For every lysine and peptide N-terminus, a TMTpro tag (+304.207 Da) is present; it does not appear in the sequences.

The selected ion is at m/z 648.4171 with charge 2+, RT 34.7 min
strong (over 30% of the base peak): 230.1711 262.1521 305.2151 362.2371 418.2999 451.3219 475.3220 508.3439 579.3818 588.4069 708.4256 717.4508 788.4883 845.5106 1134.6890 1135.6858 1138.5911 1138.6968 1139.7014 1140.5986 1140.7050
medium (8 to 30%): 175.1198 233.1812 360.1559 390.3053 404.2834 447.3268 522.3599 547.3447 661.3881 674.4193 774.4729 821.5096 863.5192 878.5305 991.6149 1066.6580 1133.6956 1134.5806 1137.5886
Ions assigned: y1 +K = 451.3219 | y2 +G = 508.3439 | y3 +A = 579.3818 | y4 +E = 708.4256 | y5 +L = 821.5096 | b1 +G = 362.2371 | b2 +L = 475.3220 | b3 +L = 588.4069 | b4 +E = 717.4508 | b5 +A = 788.4883 | b6 +G = 845.5106 | a2 = 447.3268 | cleaved tag = 305.2151
Peptide call: GLLEAGK - fairly confident or GILEAGK - doubtful
The I/L forms fit the peaks equally well.
Formula: C46[13C]14H104N10[15N]4O16
Monoisotopic mass: 1294.8106 Da
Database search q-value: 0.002
Measured neutral mass: 1294.820 Da
Order not shown by the fragments: none

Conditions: The material is from Mus musculus. Proteolysis: trypsin. The fragmentation method was HCD, and the measurements were made on Q Exactive HF.